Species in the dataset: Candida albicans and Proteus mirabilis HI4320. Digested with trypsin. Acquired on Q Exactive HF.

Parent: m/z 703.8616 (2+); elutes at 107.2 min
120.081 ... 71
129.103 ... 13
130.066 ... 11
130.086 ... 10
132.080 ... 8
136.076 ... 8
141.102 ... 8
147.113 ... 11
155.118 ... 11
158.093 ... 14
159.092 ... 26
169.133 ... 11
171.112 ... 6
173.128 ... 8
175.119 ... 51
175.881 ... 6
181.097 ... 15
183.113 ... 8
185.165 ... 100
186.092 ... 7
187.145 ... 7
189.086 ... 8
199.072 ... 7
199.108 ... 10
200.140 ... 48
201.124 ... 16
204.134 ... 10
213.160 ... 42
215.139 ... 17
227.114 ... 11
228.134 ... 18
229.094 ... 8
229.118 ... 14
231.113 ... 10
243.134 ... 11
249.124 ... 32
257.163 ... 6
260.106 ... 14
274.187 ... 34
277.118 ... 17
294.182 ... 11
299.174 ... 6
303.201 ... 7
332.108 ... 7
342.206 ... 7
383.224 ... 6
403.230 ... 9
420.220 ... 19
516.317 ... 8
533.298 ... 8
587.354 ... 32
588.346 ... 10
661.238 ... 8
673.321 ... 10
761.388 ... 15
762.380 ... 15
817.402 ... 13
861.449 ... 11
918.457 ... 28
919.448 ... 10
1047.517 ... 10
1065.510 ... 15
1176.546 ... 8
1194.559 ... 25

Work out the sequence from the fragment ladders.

The neutral mass is 1405.709 Da for the 2+ precursor at m/z 703.8616.

The y ladder begins at 19.018 (water plus a proton) and is read from the C-terminus:
y1 175.119: +156.101 = R
y2 274.187: +99.068 = V
y3 403.230: +129.043 = E
y4 516.317: +113.087 = L/I
y5 587.354: +71.037 = A
y7 817.402: +230.048 = possibly D + D
y8 918.457: +101.055 = T
y9 1065.510: +147.053 = F
y10 1194.559: +129.049 = E
Final y -> MH+: 212.16 = possibly L/I + V (order not shown)

b ladder, starting at 1.007 for a proton, read from the N-terminus:
b2 213.160: +212.153 = possibly L/I + V (order not shown)
b3 342.206: +129.046 = E

Putting the steps together: [212.153 Da]EFT[230.048 Da]ALEVR. This is not a full sequence. L is written for L/I.

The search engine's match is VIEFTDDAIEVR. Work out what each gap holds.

212.153: VI, 212.152 by calculation
230.048: DD, 230.054 by calculation
The peptide's calculated mass is 1405.709 Da.

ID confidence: 99%
Peaks accounted for:
120.081: imm. F
158.093: y1-NH3
175.119: y1
185.165: a2
201.124: int(EV-CO)
213.160: b2
215.139: int(IE-CO)
229.118: int(EV)
231.113: int(FT-H2O)
243.134: int(IE)
249.124: int(FT)
257.163: y2-NH3
274.187: y2
277.118: int(EF)
332.108: int(TDD)
342.206: b3
403.230: y3
516.317: y4
587.354: y5
817.402: y7
918.457: y8
1047.517: y9-H2O
1065.510: y9
1176.546: y10-H2O
1194.559: y10